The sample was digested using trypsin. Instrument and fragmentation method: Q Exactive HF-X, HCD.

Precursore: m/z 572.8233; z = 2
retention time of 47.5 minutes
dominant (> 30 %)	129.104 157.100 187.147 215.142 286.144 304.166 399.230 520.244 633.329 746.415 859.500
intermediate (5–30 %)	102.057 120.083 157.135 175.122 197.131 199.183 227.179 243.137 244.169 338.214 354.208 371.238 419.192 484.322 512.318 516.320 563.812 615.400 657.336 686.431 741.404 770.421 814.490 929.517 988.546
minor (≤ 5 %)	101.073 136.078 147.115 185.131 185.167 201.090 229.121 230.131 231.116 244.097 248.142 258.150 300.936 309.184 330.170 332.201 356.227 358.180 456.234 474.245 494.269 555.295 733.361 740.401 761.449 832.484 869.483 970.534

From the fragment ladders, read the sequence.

Converting the precursor at m/z 572.8233 (2+) to neutral mass gives 1143.632 Da.

Reading from the C-terminal end, the y series starts at water plus a proton (19.018):
y1 175.122: +156.104 = R
y2 304.166: +129.044 = E
y3 419.192: +115.026 = D
y4 520.244: +101.052 = T
y5 633.329: +113.085 = L/I
y6 746.415: +113.086 = L/I
y7 859.500: +113.085 = L/I
y8 988.546: +129.046 = E
Subtracting the last y ion from MH+: 156.09 = a gap that fits R, or G + V (order open)

The b series is read from the N-terminus and starts from a proton (1.007):
b? 157.100: +156.093 = a gap that fits R, or G + V (order open)
b? 286.144: +129.044 = E
b? 399.230: +113.086 = L/I
b? 512.318: +113.088 = L/I

That gives {156.093}ELLLTDER; these steps do not settle the rest. Leu and Ile weigh the same, so both are written L.

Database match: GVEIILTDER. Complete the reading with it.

- GV: calculated 156.090, observed 156.093
Its calculated mass is 1143.614 Da, and the precursor gives 1143.632.

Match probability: 0.99
Fragment annotation: y6 746.415 | y5 633.329 | b3 286.144 | a2 129.104 | b2 157.100 | y2 304.166 | y4 520.244 | y7 859.500 | b4 399.230 | y8 988.546 | y1 175.122 | imm. E 102.057 | int. EI 243.137 | y3 419.192 | int. II-CO 199.183 | precursor-H2O^2 563.812 | b5 512.318 | int. II 227.179 | a5 484.322 | y8-H2O 970.534 | int. VE 229.121 | a3 258.150
Probable second peptide in the scan: TLDQAVEVLR, 2+, precursor 572.33. Ions: b2 215.142 | b3 330.170 | y4 516.320 | y6 686.431 | y7 814.490 | y8 929.517